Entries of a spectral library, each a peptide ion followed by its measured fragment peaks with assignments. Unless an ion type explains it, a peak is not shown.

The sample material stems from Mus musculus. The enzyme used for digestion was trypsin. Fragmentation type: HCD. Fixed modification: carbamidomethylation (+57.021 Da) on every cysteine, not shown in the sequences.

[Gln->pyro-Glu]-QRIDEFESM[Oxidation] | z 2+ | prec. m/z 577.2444
102.06; 8 imm E
120.08; 45 imm F
166.05; 100 y1
189.09; 48 y2-CH4SO
235.07; 27 y2-H2O
253.09; 85 y2
268.14; 13 b2
364.12; 11 y3-H2O
496.25; 62 b4
597.30; 8 a5
625.29; 82 b5
744.37; 39 a6
772.36; 49 b6
873.41; 55 a7
901.40; 95 b7
960.44; 25 a8
988.44; 13 b8
Estimated probability: 99%

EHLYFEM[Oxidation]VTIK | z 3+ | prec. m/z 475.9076
102.06; 16 a1
110.07; 15 imm H
120.08; 100 imm F
129.10; 23 y1-H2O
130.09; 21 y1-NH3
136.08; 63 imm Y
147.11; 36 y1
242.19; 3 y2-H2O
249.10; 24 b2-H2O
260.20; 14 y2
267.11; 33 b2
361.25; 18 y3
362.18; 18 b3-H2O
380.19; 43 b3
460.31; 12 y4
515.26; 5 a4
525.25; 8 b4-H2O
543.26; 19 b4
543.35; 9 y5-CH4SO
607.35; 10 y5
662.33; 5 a5
672.40; 9 y6-CH4SO
690.32; 9 b5
718.38; 7 y6-H2O
736.39; 5 y6
819.37; 7 b6
819.46; 6 y7-CH4SO
Estimated probability: 99%